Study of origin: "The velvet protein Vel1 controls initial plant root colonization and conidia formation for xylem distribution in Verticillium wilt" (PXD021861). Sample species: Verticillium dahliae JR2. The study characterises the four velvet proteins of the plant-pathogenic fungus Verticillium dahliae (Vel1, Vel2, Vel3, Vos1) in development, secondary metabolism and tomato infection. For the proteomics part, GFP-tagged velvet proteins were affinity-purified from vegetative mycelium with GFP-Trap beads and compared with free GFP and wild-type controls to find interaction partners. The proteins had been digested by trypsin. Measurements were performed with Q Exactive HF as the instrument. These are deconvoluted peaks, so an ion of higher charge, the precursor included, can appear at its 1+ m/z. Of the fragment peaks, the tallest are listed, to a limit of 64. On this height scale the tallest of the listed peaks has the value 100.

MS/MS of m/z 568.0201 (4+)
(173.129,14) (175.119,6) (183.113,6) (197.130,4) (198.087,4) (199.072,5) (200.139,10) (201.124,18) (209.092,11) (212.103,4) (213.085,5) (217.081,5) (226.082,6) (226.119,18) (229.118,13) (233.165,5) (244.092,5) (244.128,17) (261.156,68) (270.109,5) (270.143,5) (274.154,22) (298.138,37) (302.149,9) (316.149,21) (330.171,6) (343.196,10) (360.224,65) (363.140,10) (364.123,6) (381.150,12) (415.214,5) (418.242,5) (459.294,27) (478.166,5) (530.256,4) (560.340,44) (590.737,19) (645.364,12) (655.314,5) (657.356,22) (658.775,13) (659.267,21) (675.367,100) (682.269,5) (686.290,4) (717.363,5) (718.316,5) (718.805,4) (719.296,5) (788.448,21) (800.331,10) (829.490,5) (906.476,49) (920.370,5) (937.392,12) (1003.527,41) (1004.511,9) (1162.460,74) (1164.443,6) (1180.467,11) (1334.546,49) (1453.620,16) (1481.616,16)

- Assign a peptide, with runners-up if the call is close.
  QDHNGFTHQDPGFLDTVVNK
Posterior probability: 99%

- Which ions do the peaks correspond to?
  173.129,int TV-CO
183.113,int TV-H2O
199.072,int DT-H2O
201.124,int TV
213.085,int DP
217.081,int DT
226.082,b2-H2O
229.118,int LD
244.092,b2
244.128,y2-NH3
261.156,y2
270.109,int DPG
298.138,int DTV-H2O
302.149,int PGF
316.149,int DTV
343.196,y3-NH3
360.224,y3
363.140,b3-H2O
364.123,b3-NH3
381.150,b3
415.214,int DTVV
459.294,y4
478.166,b4-NH3
530.256,int PGFLD
560.340,y5
590.737,b10 2+
657.356,y6-H2O
658.775,b12-H2O 2+
659.267,b12-NH3 2+
675.367,y6
788.448,y7
800.331,b7
920.370,b8-NH3
937.392,b8
1162.460,b10-H2O
1180.467,b10
1334.546,b12
1453.620,a13
1481.616,b13

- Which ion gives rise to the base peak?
  Peak at m/z 675.367, assigned y6: the last 6 residues (DTVVNK), charge 1+.